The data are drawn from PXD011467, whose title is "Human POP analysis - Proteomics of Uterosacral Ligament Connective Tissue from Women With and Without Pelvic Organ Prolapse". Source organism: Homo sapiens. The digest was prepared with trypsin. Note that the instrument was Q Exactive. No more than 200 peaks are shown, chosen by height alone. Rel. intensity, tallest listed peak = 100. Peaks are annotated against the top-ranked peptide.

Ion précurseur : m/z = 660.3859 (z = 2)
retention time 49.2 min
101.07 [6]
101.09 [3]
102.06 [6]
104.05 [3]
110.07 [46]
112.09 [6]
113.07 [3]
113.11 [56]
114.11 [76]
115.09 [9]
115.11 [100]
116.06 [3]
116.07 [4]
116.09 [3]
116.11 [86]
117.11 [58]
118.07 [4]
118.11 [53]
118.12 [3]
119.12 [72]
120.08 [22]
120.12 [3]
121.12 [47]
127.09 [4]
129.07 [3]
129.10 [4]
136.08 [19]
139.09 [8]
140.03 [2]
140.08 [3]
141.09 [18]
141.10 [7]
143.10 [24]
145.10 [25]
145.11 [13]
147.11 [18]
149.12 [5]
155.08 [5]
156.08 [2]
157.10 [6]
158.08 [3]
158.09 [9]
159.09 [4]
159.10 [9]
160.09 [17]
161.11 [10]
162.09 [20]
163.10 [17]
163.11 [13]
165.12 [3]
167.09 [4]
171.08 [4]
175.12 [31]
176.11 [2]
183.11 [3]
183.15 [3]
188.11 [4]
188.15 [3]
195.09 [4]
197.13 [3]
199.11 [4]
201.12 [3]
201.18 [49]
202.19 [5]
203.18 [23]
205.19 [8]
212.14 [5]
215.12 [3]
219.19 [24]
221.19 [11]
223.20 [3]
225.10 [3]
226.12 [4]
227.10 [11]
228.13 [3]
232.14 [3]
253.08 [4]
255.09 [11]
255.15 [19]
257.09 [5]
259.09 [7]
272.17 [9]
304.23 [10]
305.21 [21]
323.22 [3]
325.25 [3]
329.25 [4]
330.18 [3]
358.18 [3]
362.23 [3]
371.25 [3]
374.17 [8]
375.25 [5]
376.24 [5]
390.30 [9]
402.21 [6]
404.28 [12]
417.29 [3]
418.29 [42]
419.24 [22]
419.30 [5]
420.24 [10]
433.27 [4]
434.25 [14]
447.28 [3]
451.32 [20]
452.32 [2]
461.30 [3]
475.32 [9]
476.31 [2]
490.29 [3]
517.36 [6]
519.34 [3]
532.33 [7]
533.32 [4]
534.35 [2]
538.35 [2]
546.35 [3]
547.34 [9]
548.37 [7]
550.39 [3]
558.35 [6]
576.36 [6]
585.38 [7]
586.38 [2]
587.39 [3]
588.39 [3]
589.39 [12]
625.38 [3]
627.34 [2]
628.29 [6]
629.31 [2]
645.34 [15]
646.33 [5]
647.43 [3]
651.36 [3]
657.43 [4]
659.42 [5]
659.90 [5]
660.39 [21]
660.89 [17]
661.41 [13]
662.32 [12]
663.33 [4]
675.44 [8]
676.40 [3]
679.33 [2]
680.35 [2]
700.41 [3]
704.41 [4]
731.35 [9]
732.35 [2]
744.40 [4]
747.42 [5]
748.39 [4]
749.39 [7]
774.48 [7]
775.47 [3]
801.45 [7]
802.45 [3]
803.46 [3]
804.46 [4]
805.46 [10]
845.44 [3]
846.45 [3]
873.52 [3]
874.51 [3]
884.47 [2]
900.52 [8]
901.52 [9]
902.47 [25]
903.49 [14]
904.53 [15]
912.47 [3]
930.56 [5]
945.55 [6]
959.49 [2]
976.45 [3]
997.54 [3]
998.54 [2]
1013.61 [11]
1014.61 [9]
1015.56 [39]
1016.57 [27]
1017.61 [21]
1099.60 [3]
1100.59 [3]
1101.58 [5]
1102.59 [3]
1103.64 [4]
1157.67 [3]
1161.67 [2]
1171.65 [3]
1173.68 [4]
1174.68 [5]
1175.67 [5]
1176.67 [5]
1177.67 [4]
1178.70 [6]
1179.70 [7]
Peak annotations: 112.09 (imm(R-NH3)) | 113.11 (reporter ion) | 114.11 (reporter ion) | 115.11 (reporter ion) | 116.11 (reporter ion) | 117.11 (reporter ion) | 118.11 (reporter ion) | 118.12 (reporter ion) | 119.12 (reporter ion) | 120.12 (reporter ion) | 121.12 (reporter ion) | 158.09 (y1-NH3) | 175.12 (y1) | 255.15 (y2-NH3) | 272.17 (y2) | 374.17 (PQ[+0.9840]F internal) | 390.30 (a1) | 402.21 (y3-NH3) | 418.29 (b1) | 419.24 (y3) | 419.30 (b1 13C) | 420.24 (y3 13C) | 475.32 (b2) | 548.37 (a3) | 558.35 (b3-H2O) | 576.36 (b3) | 645.34 (y5) | 657.43 (b4-H2O) | 660.39 (p^2+) | 660.89 (p^2+ 13C) | 675.44 (b4) | 744.40 (y6) | 845.44 (y7) | 884.47 (y8-H2O) | 901.52 (b6) | 902.47 (y8)
Candidate: [+304.2054]-LGTVPQ[+0.9840]FPR
How sure: 0.99
Modified residues: an iTRAQ 8-plex tag on the N-terminus and deamidation on Q6
Theoretical neutral mass: 1318.7552 Da
Precursor mass error: +1.6 ppm
Intensity explained: 43%
Cleavages seen: 7 of 8
From protein: Basement membrane-specific heparan sulfate proteoglycan core protein (HSPG2, P98160)
Protein's organism: Homo sapiens
Observed mass: 1318.757 Da
Stretches of unproven order: P5-Q6